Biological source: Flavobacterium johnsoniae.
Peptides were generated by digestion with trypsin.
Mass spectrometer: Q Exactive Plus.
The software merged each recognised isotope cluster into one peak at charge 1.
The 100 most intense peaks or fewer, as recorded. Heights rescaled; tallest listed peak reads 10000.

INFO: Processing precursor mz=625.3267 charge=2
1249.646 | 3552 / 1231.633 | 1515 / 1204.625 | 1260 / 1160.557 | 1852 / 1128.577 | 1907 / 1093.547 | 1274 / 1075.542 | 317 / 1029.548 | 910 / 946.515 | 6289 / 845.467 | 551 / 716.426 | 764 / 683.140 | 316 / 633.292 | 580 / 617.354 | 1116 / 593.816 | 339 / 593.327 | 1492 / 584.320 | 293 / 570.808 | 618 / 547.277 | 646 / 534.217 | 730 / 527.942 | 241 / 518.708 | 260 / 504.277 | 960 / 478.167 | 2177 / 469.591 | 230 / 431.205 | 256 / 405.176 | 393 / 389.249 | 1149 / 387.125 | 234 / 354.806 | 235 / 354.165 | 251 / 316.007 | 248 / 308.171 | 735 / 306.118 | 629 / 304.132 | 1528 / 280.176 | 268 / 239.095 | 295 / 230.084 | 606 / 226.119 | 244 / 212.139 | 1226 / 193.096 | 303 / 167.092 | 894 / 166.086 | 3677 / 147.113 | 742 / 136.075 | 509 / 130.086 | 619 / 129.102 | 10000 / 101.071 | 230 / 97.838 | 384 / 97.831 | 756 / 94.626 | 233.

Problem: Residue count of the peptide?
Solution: 10 residues long.

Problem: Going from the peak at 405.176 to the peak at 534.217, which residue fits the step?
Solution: The residue matching the gap of 129.041 is glutamate (E), residue mass 129.043.

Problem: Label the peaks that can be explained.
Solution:
147.113 y1 +K
389.249 y3 +NK
504.277 y4 +D
617.354 y5 +L
716.426 y6 +V
845.467 y7 +E
946.515 y8 +T
1093.547 y9 +M[+15.9949]
547.277 y9(2+)
304.132 b2 +[+57.0215]-VM[+15.9949]
405.176 b3 +T
534.217 b4 +E
633.292 b5 +V
130.086 y1-NH3
1029.548 y9-CH4SO
1075.542 y9-H2O
129.102 a1
593.327 parent-CH4SO(2+)
1249.646 parent

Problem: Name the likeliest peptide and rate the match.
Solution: {"[+57.0215]-VM[+15.9949]TEVLDNKK": 0.85}

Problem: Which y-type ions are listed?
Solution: y1, y3, y4, y5, y6, y7, y8 and y9.

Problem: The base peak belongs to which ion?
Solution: Ion: a1. m/z: 129.102. Corresponds to the first residue (V), charge 1+, minus CO.